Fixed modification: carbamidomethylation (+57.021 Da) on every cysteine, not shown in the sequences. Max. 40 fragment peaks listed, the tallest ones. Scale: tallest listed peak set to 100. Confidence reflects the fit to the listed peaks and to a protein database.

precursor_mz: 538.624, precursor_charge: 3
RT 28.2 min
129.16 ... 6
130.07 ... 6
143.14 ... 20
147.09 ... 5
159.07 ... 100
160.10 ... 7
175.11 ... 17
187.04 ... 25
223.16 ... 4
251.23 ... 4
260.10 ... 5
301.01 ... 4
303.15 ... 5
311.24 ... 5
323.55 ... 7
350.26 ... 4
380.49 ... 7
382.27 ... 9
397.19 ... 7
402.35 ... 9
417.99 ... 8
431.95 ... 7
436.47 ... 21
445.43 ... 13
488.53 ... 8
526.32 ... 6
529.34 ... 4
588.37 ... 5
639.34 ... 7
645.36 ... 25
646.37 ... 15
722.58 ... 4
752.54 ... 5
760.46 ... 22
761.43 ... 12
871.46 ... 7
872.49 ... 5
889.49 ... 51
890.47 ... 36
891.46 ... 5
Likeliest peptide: GIM[Oxidation]HGHGGVLIEHLK [confident, 99%]
PTMs: oxidation on M3; Chemical formula: C71H116N22O19S; Monoisotopic mass: 1612.8508 Da; Intensity explained: 17%; Protein's organism: Mycolicibacterium smegmatis; Residues whose order the peaks leave open: G1-I2, M3-G8
Fragment assignments: a2 at 143.14, b8²⁺ at 382.27, b10²⁺ at 488.53, b9²⁺ at 431.95, y5 at 639.34, y3 at 397.19, y1-H2O at 129.16, y4 at 526.32, y6 at 752.54, y1 at 147.09, y2 at 260.10, y13²⁺ at 722.58

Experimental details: Taxon: Mycolicibacterium smegmatis. Enzymatic digestion was performed using trypsin. The instrument in this experiment was Orbitrap Fusion. Fragment tolerance: 0.5 m/z.